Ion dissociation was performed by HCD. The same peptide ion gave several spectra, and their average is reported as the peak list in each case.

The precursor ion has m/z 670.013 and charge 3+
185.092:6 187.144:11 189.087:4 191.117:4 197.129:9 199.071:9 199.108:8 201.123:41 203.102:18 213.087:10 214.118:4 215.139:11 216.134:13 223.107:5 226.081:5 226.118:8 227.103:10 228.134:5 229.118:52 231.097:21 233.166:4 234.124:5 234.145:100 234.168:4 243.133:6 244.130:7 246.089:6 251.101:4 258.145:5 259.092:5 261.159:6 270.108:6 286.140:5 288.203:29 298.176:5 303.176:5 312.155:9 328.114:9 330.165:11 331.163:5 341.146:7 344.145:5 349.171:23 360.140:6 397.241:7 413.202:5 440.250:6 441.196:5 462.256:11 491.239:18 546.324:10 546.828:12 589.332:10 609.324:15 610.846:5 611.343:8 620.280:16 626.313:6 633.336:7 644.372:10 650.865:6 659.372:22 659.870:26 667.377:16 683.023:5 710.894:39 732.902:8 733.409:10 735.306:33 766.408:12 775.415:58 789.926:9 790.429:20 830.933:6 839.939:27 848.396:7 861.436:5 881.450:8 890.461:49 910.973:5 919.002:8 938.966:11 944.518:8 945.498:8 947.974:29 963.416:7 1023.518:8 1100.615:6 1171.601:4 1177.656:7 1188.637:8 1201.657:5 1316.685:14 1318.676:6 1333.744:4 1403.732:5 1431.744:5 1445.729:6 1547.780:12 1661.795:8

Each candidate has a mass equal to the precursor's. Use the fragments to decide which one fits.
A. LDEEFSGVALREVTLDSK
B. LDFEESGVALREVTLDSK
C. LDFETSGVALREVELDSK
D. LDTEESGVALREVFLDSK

The peptide is LDTEESGVALREVFLDSK (D). b and y ions matched in the spectrum: 9 for A, 9 for B, 7 for C and 16 for D.

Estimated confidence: very high
Fragment annotation: 234.145 [y2]; 349.171 [y3]; 462.256 [y4]; 609.324 [y5]; 1177.656 [y10]; 589.332 [y10++]; 1333.744 [y12]; 667.377 [y12++]; 710.894 [y13++]; 775.415 [y14++]; 839.939 [y15++]; 890.461 [y16++]; 947.974 [y17++]; 229.118 [b2]; 330.165 [b3]; 1171.601 [b11]; 216.134 [y2-H2O]; 331.163 [y3-H2O]; 766.408 [y14-H2O++]; 830.933 [y15-H2O++]; 881.450 [y16-H2O++]; 938.966 [y17-H2O++]; 312.155 [b3-H2O]; 441.196 [b4-H2O]; 201.123 [a2]; 203.102 [internal TE-CO]; 213.087 [internal TE-H2O]; 226.118 [internal SGV-H2O]; 228.134 [internal GVA]; 231.097 [internal TE]; 233.166 [internal FL-CO]; 244.130 [internal SGV]; 259.092 [internal EE]; 261.159 [internal FL]; 360.140 [internal TEE]